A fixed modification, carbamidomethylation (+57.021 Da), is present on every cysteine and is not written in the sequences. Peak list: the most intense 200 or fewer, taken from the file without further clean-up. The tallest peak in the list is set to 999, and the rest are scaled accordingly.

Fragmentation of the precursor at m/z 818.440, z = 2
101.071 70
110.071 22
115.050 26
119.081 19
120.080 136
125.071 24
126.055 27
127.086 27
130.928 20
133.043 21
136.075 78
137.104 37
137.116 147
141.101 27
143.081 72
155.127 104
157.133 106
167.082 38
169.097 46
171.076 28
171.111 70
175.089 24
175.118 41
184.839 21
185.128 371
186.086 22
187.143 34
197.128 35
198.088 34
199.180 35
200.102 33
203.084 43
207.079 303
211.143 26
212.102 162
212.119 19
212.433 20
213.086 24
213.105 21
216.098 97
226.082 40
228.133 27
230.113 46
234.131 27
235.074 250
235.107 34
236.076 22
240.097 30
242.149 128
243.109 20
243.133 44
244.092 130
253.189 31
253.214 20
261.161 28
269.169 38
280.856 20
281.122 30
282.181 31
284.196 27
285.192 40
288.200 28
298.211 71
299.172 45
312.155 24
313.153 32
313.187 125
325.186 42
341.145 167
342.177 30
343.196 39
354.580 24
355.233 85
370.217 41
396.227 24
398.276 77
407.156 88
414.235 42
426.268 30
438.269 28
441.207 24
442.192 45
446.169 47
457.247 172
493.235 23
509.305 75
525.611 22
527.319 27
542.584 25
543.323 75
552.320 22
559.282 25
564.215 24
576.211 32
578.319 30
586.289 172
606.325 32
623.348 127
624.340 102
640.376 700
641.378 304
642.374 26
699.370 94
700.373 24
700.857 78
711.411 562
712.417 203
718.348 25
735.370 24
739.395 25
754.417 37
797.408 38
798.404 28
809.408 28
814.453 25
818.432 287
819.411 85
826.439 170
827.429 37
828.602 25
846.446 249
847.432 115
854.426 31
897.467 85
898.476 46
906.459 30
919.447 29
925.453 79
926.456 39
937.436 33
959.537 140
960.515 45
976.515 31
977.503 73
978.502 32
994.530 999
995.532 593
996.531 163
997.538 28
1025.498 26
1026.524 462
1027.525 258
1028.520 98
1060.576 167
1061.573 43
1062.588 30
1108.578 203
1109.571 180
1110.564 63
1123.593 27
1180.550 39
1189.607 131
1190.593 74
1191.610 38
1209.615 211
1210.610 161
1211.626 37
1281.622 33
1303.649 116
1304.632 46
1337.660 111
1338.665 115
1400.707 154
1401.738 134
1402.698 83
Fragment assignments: 994.530 y10; 640.376 y6; 995.532 y10 M+1; 711.411 y7; 185.128 b2; 641.378 y6 M+1; 1209.615 y12; 1108.578 y11; 712.417 y7 M+1; 826.439 y8; 996.531 y10 M+2; 212.102 int NP; 1210.610 y12 M+1; 1189.607 b13; 242.149 int IGA; 623.348 b7-18; 1338.665 y14 M+1; 1337.660 y14; 157.133 a2; 624.340 b7-17; 216.098 int TN; 897.467 y9; 355.233 b4; 398.276 a5; 543.323 y5; 509.305 b6-18; 977.503 b11-18; 298.211 b3; 171.111 int IG; 169.097 int PA; 898.476 y9 M+1; 230.113 int GAT; 175.118 y1; 343.196 int IGAT; 198.088 int TN-18; 978.502 b11-18 M+1; 976.515 y10-18; 426.268 b5; 906.459 b10-18; 997.538 y10 M+3; 809.408 y8-17; 288.200 y2; 527.319 b6; 284.196 int LIG; 141.101 int PA-28
Best hit: ALIGATNPADAPPGTIR via the M+1 peak
Est. probability: 90%
Bond coverage: 14 of 16; Organism: Homo sapiens; Precursor neutral mass: 1634.865 Da (M+1 peak); Stretches of unproven order: A1-L2, G14-T15

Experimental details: The biological material was derived from Homo sapiens. The peptides come from proteins digested with trypsin. Fragmentation by HCD.